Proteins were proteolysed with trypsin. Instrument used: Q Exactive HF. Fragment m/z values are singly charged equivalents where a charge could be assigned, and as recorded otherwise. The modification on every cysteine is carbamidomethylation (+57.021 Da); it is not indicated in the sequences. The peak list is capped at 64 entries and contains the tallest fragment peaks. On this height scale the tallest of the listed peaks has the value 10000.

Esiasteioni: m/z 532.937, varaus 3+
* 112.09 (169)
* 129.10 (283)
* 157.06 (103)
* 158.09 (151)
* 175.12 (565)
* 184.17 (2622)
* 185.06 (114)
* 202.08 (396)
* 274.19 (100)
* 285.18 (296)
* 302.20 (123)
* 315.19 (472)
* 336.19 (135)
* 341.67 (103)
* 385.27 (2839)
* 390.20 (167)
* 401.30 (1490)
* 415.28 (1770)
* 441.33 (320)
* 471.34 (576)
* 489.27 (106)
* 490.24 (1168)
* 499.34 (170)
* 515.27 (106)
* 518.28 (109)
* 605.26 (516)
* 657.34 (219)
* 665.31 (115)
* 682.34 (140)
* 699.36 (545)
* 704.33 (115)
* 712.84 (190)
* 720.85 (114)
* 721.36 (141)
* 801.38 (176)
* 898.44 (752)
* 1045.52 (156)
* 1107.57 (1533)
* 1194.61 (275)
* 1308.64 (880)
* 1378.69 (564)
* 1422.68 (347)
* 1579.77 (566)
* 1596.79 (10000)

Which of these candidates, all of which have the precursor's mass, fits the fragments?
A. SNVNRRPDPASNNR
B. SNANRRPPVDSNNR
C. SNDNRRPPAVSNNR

B, sequence SNANRRPPVDSNNR. Matched b and y ions: 7 for A, 12 for B and 7 for C.

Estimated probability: 99%
Annotation:
- 112.09: R-NH3 immonium
- 158.09: y(1)-NH3
- 175.12: y(1)
- 185.06: b(2)-NH3
- 202.08: b(2)
- 341.67: b(6)-NH3++
- 390.20: b(7)-NH3++
- 490.24: y(4)
- 605.26: y(5)
- 682.34: b(6)-NH3
- 699.36: b(6)
- 704.33: y(6)
- 801.38: y(7)
- 898.44: y(8)
- 1107.57: b(10)
- 1194.61: b(11)
- 1308.64: b(12)
- 1378.69: y(12)-NH3
- 1422.68: b(13)
- 1596.79: precursor